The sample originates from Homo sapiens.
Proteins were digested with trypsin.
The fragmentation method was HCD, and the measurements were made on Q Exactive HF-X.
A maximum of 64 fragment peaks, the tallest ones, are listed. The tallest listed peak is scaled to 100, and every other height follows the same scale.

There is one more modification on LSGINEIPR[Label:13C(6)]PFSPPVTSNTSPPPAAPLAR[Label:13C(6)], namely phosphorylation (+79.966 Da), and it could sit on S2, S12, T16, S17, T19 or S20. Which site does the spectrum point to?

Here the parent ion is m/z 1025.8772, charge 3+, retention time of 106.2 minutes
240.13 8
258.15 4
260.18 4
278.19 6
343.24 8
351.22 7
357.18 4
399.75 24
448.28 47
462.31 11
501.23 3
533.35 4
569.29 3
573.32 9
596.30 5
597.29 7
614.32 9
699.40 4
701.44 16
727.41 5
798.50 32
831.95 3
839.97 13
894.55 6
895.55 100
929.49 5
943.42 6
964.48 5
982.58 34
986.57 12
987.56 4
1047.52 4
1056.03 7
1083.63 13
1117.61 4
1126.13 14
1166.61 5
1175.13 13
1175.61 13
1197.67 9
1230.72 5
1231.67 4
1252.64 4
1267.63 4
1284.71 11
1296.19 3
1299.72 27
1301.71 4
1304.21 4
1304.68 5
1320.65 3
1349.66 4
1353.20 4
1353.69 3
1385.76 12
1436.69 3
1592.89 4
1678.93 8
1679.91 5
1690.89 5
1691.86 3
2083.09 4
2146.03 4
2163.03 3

ion(s): y17^2 at 839.97, y14 at 1385.76 and y17 at 1678.93 | fits: S12 | does not fit: T16. A modification at S12 accounts for y17^2 at 839.97, y13 at 1284.71 and y14 at 1385.76, whereas one at S17 does not. Compatible with y17^2 at 839.97, y13 at 1284.71 and y14 at 1385.76: S12. Not compatible: T19. The modification sits at S12, so the peptide is LSGINEIPR[Label:13C(6)]PFS[Phospho]PPVTSNTSPPPAAPLAR[Label:13C(6)].

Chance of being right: 99%
Peak labels:
  462.31 y4
  533.35 y5 +A
  701.44 y7 +PA
  351.22 y7^2
  798.50 y8 +P
  399.75 y8^2
  895.55 y9 +P
  448.28 y9^2
  982.58 y10 +S
  1197.67 y12 +NT
  1284.71 y13 +S
  1385.76 y14 +T
  1678.93 y17 +PPV
  839.97 y17^2
  1296.19 y24^2
  1353.20 y25^2 +N
  258.15 b3 +LSG
  614.32 b6 +INE
  727.41 b7 +I
  986.57 b9 +PR[Label:13C(6)]
  1083.63 b10 +P
  1047.52 b19^2
  1126.13 y22-H3PO4^2
  1166.61 y22-NH3^2
  1304.21 y25-H3PO4^2
  240.13 b3-H2O
  596.30 b6-H2O
  597.29 b6-NH3
  1299.72 b12-H3PO4
  1592.89 b15-H3PO4
  2083.09 b20-H3PO4
  699.40 a7
  260.18 internal PR[Label:13C(6)]
  357.18 internal INE